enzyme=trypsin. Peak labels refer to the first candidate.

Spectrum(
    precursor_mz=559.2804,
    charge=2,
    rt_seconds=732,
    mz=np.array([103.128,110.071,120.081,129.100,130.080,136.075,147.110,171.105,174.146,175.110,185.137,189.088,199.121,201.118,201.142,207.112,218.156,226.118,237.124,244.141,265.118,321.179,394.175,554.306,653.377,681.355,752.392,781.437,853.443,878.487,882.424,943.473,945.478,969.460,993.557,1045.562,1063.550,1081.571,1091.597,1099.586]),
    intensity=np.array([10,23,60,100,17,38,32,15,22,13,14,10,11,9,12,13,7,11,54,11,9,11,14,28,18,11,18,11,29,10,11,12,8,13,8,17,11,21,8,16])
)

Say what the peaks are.
| m/z | ion |
|---|---|
| 147.110 | y1 |
| 321.179 | y3 |
| 681.355 | y6 |
| 752.392 | y7 |
| 853.443 | y8 |
| 265.118 | b2 |
| 129.100 | y1-18 |
| 237.124 | a2 |
| 120.081 | immonium F |
| 136.075 | immonium Y |

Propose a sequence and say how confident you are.
TYTANFVSSK 99%

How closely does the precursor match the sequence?
Theoretical m/z = 559.2798, thus error = +1.0 ppm.

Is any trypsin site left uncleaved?
Zero.

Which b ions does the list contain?
b2.

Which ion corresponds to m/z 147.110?
For m/z 147.110, the assignment is y1: the last residue (K), charge 1+.